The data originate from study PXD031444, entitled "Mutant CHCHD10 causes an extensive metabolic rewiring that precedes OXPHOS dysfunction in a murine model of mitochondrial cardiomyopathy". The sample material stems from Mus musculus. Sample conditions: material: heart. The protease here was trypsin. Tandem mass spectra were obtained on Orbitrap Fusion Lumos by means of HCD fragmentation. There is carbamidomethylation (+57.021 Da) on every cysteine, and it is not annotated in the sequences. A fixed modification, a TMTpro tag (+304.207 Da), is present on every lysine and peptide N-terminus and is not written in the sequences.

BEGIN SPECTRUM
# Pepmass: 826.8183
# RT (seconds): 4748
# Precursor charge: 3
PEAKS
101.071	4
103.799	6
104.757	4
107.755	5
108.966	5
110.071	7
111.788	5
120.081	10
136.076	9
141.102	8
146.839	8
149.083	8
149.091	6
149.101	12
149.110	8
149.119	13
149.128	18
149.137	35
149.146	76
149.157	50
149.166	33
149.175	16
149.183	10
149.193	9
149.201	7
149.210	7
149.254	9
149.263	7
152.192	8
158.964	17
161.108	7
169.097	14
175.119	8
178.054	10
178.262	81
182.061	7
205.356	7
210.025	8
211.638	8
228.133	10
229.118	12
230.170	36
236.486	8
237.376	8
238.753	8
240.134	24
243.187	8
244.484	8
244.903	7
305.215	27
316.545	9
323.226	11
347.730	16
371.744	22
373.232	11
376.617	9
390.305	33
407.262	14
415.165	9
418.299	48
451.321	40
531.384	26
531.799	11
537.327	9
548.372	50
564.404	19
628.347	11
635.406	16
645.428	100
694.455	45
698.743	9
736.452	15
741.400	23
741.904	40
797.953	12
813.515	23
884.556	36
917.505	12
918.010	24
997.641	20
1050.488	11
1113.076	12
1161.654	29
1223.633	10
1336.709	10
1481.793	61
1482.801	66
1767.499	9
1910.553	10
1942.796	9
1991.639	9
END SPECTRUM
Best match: ILNPAAIPEGQ(deam)FIDSRK
P(correct): 80%
Observed mass: 2477.433 Da
Ion assignments:
ion	m/z
immonium F	120.081
PAA internal	240.134
whole tag	305.215
y3^2+	347.730
a1	390.305
b1	418.299
y1	451.321
b2	531.384
y8^2+	628.347
b3	645.428
y3	694.455
y10^2+	741.400
y10^2+ 13C	741.904
b5	813.515
b6	884.556
y14^2+	917.505
y14^2+ 13C	918.010
b7	997.641
y10	1481.793
y10 13C	1482.801